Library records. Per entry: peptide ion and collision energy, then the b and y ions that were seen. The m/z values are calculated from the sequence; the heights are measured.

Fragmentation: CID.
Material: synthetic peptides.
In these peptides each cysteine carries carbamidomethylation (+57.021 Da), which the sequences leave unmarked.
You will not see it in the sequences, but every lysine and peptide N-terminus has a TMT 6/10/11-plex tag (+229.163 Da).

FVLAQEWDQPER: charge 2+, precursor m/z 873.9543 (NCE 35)
1) [304.162]=1 y2
2) [377.239]=18 b1
3) [401.214]=10 y3
4) [476.307]=22 b2
5) [529.273]=63 y4
6) [589.391]=22 b3
7) [644.300]=5 y5
8) [660.428]=17 b4
9) [788.487]=12 b5
10) [830.379]=20 y6
11) [917.529]=24 b6
12) [959.422]=7 y7
13) [1087.480]=8 y8
14) [1103.609]=6 b7
15) [1158.517]=22 y9
16) [1218.636]=100 b8
17) [1271.601]=20 y10
18) [1346.694]=20 b9
19) [1370.670]=16 y11
20) [1572.790]=7 b11

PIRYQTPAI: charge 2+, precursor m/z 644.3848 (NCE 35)
1) [203.139]=1 y2
2) [300.192]=25 y3
3) [380.239]=3 b4++
4) [401.239]=9 y4
5) [440.307]=6 b2
6) [444.269]=17 b5++
7) [481.277]=37 y8++
8) [494.793]=37 b6++
9) [529.298]=11 y5
10) [543.319]=23 b7++
11) [578.837]=100 b8++
12) [596.408]=15 b3
13) [759.471]=4 b4
14) [848.462]=7 y7
15) [887.530]=21 b5
16) [961.547]=7 y8
17) [988.578]=40 b6
18) [1156.668]=3 b8

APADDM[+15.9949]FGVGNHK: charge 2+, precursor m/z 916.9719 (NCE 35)
1) [301.207]=25 b1
2) [376.276]=25 y1
3) [513.335]=25 y2
4) [584.324]=100 b4
5) [684.399]=38 y4
6) [699.351]=100 b5
7) [766.872]=38 y12++
8) [840.489]=25 y6
9) [987.557]=12 y7
10) [1134.593]=50 y8
11) [1149.545]=12 b9
12) [1249.620]=38 y9
13) [1532.736]=25 y12